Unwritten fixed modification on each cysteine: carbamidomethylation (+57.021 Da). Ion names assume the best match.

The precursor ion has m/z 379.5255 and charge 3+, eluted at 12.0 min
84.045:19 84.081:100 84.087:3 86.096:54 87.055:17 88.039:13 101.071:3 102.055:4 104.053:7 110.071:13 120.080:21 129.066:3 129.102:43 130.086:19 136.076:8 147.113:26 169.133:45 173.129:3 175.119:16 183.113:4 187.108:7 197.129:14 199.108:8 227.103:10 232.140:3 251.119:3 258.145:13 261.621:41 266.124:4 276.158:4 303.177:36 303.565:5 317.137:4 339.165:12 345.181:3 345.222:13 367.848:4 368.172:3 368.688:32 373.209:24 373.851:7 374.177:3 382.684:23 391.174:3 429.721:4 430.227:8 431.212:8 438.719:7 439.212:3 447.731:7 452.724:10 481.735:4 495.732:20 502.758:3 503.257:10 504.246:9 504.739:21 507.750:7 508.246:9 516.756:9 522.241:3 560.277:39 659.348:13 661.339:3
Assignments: none
Putative IDs: unknown

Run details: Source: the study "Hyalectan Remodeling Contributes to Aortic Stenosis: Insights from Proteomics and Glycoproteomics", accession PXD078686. Taxon: Homo sapiens. Protein cleavage by trypsin. MS/MS on Q Exactive HF, fragmentation by HCD.